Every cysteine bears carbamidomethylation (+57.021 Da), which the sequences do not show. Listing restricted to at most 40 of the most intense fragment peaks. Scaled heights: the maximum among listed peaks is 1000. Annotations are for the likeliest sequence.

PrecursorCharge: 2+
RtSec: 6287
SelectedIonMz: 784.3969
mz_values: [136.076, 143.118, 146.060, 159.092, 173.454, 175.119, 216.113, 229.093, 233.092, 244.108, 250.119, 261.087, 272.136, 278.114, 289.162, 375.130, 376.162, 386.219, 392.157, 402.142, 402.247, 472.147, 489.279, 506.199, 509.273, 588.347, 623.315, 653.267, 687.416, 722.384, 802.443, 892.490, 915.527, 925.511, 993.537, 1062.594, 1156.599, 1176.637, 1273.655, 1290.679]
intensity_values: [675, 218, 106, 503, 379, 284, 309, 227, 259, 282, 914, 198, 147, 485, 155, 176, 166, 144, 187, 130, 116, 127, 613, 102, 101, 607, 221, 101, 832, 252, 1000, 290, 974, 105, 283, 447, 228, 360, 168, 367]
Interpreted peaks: 136.08 immonium Y | 175.12 y(1) | 229.09 int NN | 250.12 a(2) | 261.09 b(2)-NH3 | 272.14 y(2)-NH3 | 278.11 b(2) | 289.16 y(2) | 375.13 b(3)-NH3 | 376.16 int NNF | 392.16 b(3) | 402.25 y(3) | 489.28 y(4) | 506.20 b(4) | 588.35 y(5) | 653.27 b(5) | 687.42 y(6) | 802.44 y(7) | 915.53 y(8) | 1062.59 y(9) | 1176.64 y(10) | 1273.66 y(11)-NH3 | 1290.68 y(11)
Putative IDs:
* NYNNFLDVVSLNR: 0.99
Formula: C69H106N20O22
Explained intensity: 70%
Backbone bonds with an ion: 11 of 12
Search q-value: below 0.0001
Species: Fusobacterium nucleatum

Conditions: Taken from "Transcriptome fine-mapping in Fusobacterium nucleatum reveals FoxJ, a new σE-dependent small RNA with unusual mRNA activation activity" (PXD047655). Sample species: Fusobacterium nucleatum subsp. nucleatum ATCC 23726. Sample conditions: strain: ATCC 23726; material: cells; genome: NZ_CP028109.1. The enzyme used for digestion was trypsin. Spectra were acquired by HCD fragmentation; the instrument was Orbitrap Fusion.